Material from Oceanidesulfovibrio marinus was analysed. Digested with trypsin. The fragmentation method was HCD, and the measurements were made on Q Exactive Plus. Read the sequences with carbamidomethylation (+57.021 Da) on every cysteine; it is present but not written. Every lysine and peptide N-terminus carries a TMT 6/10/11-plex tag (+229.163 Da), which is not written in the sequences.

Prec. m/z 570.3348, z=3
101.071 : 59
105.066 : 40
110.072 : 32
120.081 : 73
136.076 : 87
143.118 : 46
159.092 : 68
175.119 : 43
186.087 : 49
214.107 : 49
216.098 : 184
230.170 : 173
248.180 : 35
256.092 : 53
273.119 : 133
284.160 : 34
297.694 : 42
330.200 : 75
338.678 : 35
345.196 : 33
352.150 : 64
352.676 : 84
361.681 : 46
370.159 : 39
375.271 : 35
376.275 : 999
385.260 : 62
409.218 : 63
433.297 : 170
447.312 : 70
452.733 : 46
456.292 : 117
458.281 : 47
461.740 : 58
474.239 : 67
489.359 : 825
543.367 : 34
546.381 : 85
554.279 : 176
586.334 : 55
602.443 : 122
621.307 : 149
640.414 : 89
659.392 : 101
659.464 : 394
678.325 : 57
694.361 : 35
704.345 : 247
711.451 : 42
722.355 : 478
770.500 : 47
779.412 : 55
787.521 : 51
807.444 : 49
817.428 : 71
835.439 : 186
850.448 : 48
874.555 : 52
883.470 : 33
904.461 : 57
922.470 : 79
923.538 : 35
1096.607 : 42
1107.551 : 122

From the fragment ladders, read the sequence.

The 3+ precursor at m/z 570.3348 corresponds to a neutral mass of 1707.983 Da.

We read the y series from the C-terminus, starting from water plus a proton (19.018):
y1 376.275: +357.257 = K(+229.16)
y2 489.359: +113.084 = L/I
y3 602.443: +113.084 = L/I
y4 659.464: +57.021 = G
y5 787.521: +128.057 = Q
y6 874.555: +87.034 = S
From the last y ion to the whole peptide (MH+): 834.43 = an unassigned stretch

The b ladder begins at 1.007 (a proton) and is read from the N-terminus:
b1 345.196: +344.189 = D with the terminal +229.16
b2 474.239: +129.043 = E
b3 621.307: +147.068 = F
b4 722.355: +101.048 = T
b5 835.439: +113.084 = L/I
b6 922.470: +87.031 = S
b8 1107.551: +185.081 = tentatively A + N, or G + Q, order unknown
How far from the last b ion to MH+ minus water? 583.43 = an unassigned stretch

The peptide in the match is DEFTISQGLIK, at 1707.981 Da by calculation. The steps do not tell L from I, so the letters chosen there are not shown by the ladders.

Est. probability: 99%
Annotated peaks: 376.28 y1 | 489.36 y2 | 602.44 y3 | 659.46 y4 | 787.52 y5 | 874.56 y6 | 345.20 b1 | 474.24 b2 | 621.31 b3 | 722.36 b4 | 835.44 b5 | 922.47 b6 | 1107.55 b8 | 770.50 y5-NH3 | 704.35 b4-H2O | 817.43 b5-H2O | 904.46 b6-H2O | 694.36 a4 | 807.44 a5 | 186.09 int QG | 216.10 int SQ | 273.12 int SQG | 101.07 immonium Q | 120.08 immonium F | 230.17 intact tag